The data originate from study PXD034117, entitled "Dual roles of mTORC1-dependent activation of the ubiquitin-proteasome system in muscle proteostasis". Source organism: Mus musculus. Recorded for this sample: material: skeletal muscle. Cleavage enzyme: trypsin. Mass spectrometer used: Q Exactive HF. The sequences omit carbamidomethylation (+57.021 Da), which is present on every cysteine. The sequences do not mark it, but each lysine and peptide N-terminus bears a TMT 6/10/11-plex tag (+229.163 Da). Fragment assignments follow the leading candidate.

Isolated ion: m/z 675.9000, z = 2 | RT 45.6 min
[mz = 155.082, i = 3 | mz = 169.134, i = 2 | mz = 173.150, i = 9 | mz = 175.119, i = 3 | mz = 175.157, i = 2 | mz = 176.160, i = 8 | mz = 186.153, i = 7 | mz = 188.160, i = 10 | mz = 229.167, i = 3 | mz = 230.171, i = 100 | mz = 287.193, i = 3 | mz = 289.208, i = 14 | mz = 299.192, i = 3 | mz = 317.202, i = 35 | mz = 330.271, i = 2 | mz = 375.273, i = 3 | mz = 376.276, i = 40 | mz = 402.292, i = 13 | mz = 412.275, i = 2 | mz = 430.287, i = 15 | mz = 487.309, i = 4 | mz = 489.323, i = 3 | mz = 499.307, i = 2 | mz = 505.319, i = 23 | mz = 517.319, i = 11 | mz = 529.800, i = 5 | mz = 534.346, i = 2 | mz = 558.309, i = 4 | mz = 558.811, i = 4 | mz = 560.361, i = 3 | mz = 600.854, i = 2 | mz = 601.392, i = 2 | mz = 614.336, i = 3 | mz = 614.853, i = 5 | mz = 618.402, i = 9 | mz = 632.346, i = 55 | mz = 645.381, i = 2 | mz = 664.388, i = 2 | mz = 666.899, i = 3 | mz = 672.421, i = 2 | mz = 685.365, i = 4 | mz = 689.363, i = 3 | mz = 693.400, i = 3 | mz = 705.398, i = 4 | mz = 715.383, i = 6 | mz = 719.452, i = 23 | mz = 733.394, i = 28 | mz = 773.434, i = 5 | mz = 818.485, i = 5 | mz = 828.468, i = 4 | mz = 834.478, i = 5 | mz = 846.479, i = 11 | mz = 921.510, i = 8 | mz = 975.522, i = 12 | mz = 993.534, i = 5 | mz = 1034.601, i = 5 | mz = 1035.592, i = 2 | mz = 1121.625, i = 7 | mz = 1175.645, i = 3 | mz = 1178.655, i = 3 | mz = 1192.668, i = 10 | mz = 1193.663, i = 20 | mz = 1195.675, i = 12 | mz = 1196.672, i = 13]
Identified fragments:
230.171 cleaved tag
632.346 b4
376.276 y1
317.202 b1
733.394 b5
505.319 y2
719.452 y4
430.287 b2
289.208 a1
402.292 a2
975.522 b7
846.479 b6
517.319 b3
618.402 y3
921.510 y6
715.383 b5-18
834.478 y5
1034.601 y7
818.485 a6
487.309 y2-18
705.398 a5
828.468 b6-18
666.899 precursor-18(2+)
489.323 a3
614.336 b4-18
412.275 b2-18
499.307 b3-18
Sequence: SLSDTIEK (98%)
PTMs: only the fixed ones
Elemental formula: C53[13C]8H105N11[15N]2O20
Monoisotopic mass: 1349.7808 Da
Precursor mass error: +3.4 ppm
Share of listed intensity explained: 71%
Backbone bonds with an ion: 7 of 7
Neutral mass: 1349.785 Da